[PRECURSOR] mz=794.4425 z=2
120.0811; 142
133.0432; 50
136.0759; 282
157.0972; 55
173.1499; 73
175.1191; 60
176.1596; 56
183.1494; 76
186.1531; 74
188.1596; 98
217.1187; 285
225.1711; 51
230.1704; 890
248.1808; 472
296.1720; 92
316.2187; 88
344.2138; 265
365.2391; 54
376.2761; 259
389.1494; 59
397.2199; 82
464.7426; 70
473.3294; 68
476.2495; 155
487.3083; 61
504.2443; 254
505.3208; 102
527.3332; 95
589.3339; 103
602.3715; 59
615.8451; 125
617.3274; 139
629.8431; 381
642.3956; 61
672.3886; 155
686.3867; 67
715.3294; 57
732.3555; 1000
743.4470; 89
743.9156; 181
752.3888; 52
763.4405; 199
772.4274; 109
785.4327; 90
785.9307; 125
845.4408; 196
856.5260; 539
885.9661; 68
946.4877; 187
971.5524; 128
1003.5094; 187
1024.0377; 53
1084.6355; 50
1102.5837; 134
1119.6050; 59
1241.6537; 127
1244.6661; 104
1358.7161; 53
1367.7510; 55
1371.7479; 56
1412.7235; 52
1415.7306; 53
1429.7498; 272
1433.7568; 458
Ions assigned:
| m/z | ion |
|---|---|
| 217.1187 | y2 +PT |
| 642.3956 | y6 |
| 743.4470 | y7 +T |
| 856.5260 | y8 +I |
| 971.5524 | y9 +D |
| 1084.6355 | y10 +I |
| 1244.6661 | y11 +C(cam) |
| 344.2138 | b1 +(tmt)-N |
| 504.2443 | b2 +C(cam) |
| 617.3274 | b3 +I |
| 732.3555 | b4 +D |
| 845.4408 | b5 +I |
| 946.4877 | b6 +T |
| 1003.5094 | b7 +G |
| 1102.5837 | b8 +V |
| 629.8431 | b9++ +R |
| 686.3867 | b10++ +L |
| 715.3294 | b4-NH3 |
| 1241.6537 | b9-NH3 |
| 316.2187 | a1 |
| 476.2495 | a2 |
| 589.3339 | a3 |
| 785.4327 | precursor-H2O++ |
| 785.9307 | precursor-NH3++ |
| 157.0972 | internal GV |
| 389.1494 | internal C(cam)ID |
| 133.0432 | C(cam) immonium |
| 230.1704 | cleaved tag |
Interpretation: (tmt)-NC(cam)IDITGVRLPT [0.99]
Modified residues: a TMT 6/10/11-plex tag on the N-terminus and carbamidomethylation on C2; Molecular formula: C65[13C]4H119N18[15N]O21S; Precursor mass error: +3.2 ppm; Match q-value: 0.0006

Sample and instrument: The sample was prepared from Homo sapiens. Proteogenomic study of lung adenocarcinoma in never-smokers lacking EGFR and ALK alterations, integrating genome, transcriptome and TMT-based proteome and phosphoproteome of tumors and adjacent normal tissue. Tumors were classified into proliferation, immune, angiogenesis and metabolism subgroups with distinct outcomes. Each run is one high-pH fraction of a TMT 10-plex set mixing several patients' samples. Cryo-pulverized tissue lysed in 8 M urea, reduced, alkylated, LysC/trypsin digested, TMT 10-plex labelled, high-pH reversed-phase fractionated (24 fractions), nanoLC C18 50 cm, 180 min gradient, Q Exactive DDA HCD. Sample details: material: lung tissue; clinical group: never-smoker lung adenocarcinoma without EGFR or ALK alteration; extract: tryptic peptides, high-pH reversed-phase fraction, global proteome; fraction: 1. Proteins were proteolysed with trypsin. Data were collected with HCD fragmentation on Q Exactive.